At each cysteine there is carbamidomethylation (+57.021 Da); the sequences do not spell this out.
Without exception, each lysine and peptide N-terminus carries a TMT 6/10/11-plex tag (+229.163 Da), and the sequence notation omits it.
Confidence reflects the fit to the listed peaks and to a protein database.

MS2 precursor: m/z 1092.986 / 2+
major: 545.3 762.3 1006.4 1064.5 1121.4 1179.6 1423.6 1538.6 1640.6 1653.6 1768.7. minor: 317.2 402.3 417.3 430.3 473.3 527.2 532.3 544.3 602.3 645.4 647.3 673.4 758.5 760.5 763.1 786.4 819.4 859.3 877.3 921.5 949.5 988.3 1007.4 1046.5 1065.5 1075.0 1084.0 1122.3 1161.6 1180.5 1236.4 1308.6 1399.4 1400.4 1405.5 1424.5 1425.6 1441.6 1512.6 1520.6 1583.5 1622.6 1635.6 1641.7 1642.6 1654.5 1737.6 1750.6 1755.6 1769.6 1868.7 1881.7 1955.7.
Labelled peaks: 417.3 = y3 | 532.3 = y4 | 647.3 = y5 | 762.3 = y6 | 877.3 = y7 | 1006.4 = y8 | 1121.4 = y9 | 1236.4 = y10 | 1399.4 = y11 | 1512.6 = y12 | 1583.5 = y13 | 1640.6 = y14 | 1755.6 = y15 | 1868.7 = y16 | 317.2 = b1 | 430.3 = b2 | 545.3 = b3 | 602.3 = b4 | 673.4 = b5 | 786.4 = b6 | 949.5 = b7 | 1064.5 = b8 | 1179.6 = b9 | 1308.6 = b10 | 1423.6 = b11 | 1538.6 = b12 | 1653.6 = b13 | 1768.7 = b14 | 1881.7 = b15 | 859.3 = y7-18 | 988.3 = y8-18 | 1622.6 = y14-18 | 1737.6 = y15-18 | 527.2 = b3-18 | 1046.5 = b8-18 | 1161.6 = b9-18 | 1405.5 = b11-18 | 1520.6 = b12-18 | 1750.6 = b14-18 | 402.3 = a2 | 645.4 = a5 | 758.5 = a6 | 921.5 = a7 | 1084.0 = precursor-18^2+ | 1007.4 = y8 iso1 | 1065.5 = b8 iso1 | 1122.3 = y9 iso1 | 1180.5 = b9 iso1 | 1400.4 = y11 iso1 | 1424.5 = b11 iso1 | 1641.7 = y14 iso1 | 1654.5 = b13 iso1 | 1769.6 = b14 iso1
Hits: {"SLDGALYDDEDDDDIER": 0.99}
Chemical formula: C87[13C]4H138N21[15N]O40
Share of listed intensity explained: 97%
Cleavages seen: 15 of 16
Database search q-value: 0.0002
Source protein: DENN domain-containing protein 1B (DENND1B, Q6P3S1)
Residues: 514-530
Species: Homo sapiens
Neutral mass: 2183.957 Da
Order not shown by the fragments: E16-R17

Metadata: Species sampled: Homo sapiens. Conditions of this sample: run type: fraction series; strain: Jurkat; material: cells; health: T-cell acute lymphoblastic leukemia cell line; time: 4 hours; tmt channels: vehicle (DMSO) x3, ALV1 1 µM, ALV2 1 µM; fraction: 1. Enzyme used for proteolysis: trypsin. Which instrument and fragmentation? Orbitrap Fusion Lumos and CID. Low-resolution MS/MS; allow 0.5 m/z on fragment masses.